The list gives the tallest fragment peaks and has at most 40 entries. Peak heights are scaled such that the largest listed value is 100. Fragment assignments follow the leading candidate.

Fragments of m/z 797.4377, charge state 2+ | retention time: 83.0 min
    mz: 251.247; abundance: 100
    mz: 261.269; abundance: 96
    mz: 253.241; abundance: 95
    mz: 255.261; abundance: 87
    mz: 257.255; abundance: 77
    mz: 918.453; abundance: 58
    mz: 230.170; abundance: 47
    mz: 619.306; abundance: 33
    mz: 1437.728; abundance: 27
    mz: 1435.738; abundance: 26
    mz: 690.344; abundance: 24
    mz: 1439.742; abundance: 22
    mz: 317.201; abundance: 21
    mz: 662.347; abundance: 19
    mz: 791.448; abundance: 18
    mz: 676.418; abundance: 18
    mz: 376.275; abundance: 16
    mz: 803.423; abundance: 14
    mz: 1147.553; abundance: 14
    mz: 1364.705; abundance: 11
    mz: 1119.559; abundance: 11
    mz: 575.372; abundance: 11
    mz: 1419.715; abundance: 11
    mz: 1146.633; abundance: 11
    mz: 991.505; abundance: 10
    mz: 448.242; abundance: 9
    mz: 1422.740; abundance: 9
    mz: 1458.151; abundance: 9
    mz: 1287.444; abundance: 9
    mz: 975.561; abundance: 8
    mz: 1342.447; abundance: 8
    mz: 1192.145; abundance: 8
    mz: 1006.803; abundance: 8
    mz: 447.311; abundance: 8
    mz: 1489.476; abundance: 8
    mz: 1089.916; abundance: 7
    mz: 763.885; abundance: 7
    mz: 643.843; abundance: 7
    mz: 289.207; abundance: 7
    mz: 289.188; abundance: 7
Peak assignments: 376.28: y1 | 447.31: y2 | 575.37: y3 | 676.42: y4 | 791.45: y5 | 975.56: y7 | 1146.63: y9 | 317.20: b1 | 448.24: b2 | 619.31: b4 | 690.34: b5 | 803.42: b6 | 918.45: b7 | 1147.55: b9 | 289.21: a1 | 662.35: a5 | 1119.56: a9 | 230.17: intact tag
Possible sequences:
1. [TMT6plex]-SMGNAIDTQAK[TMT6plex]	0.99
Modified residues: a TMT 6/10/11-plex tag on the N-terminus and a TMT 6/10/11-plex tag on K11 | Formula: C61[13C]8H118N16[15N]2O22S | Theoretical neutral mass: 1592.8598 Da | Intensity explained: 35% | From protein: Malate dehydrogenase (MGAL_10B049307, Q3S892) | Species: Mytilus galloprovincialis

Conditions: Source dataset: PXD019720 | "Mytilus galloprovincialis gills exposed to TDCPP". The biological material was derived from Mytilus galloprovincialis. The peptides result from digestion with trypsin. Instrument | LTQ Orbitrap Elite.